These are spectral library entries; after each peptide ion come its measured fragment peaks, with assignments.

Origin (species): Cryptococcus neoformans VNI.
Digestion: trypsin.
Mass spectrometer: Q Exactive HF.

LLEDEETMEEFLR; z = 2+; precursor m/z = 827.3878
70.066:0.06
72.081:0.09
84.045:0.02 "immonium E-H2O"
86.097:0.74 "immonium L/I"
91.509:0.02
101.071:0.02
102.055:0.06 "immonium E"
120.081:0.05 "immonium F"
129.102:0.04
136.076:0.03
147.113:0.02
159.092:0.02
175.119:0.22 "y1"
199.180:1.00 "a2"
201.123:0.02
215.139:0.03 "int(LE-CO)"
227.066:0.03 "int(ED-H2O)"
227.175:0.75 "b2"
228.134:0.02
229.118:0.02
241.082:0.02 "int(EE-H2O)"
243.134:0.09 "int(LE)"
245.077:0.06 "int(ED)"
259.093:0.02 "int(EE)"
262.153:0.02
284.123:0.02
288.203:0.13 "y2"
298.176:0.02
304.057:0.05
328.222:0.02 "a3"
338.099:0.02
339.002:0.02
356.109:0.06 "int(EDE-H2O)"
356.218:0.16 "b3"
358.160:0.08 "int(LED)"
374.119:0.07 "int(EDE)"
376.988:0.01
397.209:0.02
407.499:0.02
435.271:0.13 "y3"
441.197:0.02
469.194:0.02
471.244:0.13 "b4"
485.148:0.02
487.206:0.06 "int(LEDE)"
564.312:0.11 "y4"
568.188:0.02
572.292:0.04 "a5"
582.273:0.02 "b5-H2O"
586.198:0.04
598.234:0.02
600.288:0.06 "b5"
616.247:0.02
693.356:0.13 "y5"
711.324:0.01 "b6-H2O"
712.984:0.03
724.062:0.01
724.477:0.02
729.332:0.03 "b6"
761.833:0.02 "y12-H2O 2+"
824.395:0.06 "y6"
925.447:0.04 "y7"
1153.056:0.02
1572.222:0.02
Estimated confidence: 99%

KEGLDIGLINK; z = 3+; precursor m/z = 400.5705
69.070:0.03
70.066:0.02
72.081:0.14
84.081:0.07 "immonium K-NH3"
86.097:1.00 "immonium L/I"
88.040:0.03 "immonium D"
110.071:0.01
120.081:0.02
129.102:0.12 "y1-H2O"
130.086:0.02 "y1-NH3"
136.076:0.01
143.118:0.25
147.113:0.05 "y1"
159.076:0.03 "int(EG-CO)"
171.112:0.10
185.165:0.01
187.071:0.05 "int(EG)"
199.181:0.01
201.123:0.02
226.118:0.01
228.135:0.02 "int(IN)"
240.134:0.02 "b2-H2O"
244.129:0.02 "y2-NH3"
244.166:0.01 "y4 2+"
258.108:0.06
258.145:0.01 "b2"
261.155:0.12 "y2"
304.032:0.02
339.202:0.01
357.213:0.01 "y3-NH3"
371.193:0.03
374.239:0.15 "y3"
428.251:0.03 "b4"
475.322:0.01
487.323:0.05 "y4"
525.268:0.02 "b5-H2O"
543.276:0.24 "b5"
544.344:0.17 "y5"
546.361:0.05
587.352:0.01
656.357:0.01 "b6"
659.445:0.03
687.404:0.01
713.045:0.01
713.382:0.02 "b7"
772.532:0.01
Estimated confidence: 99%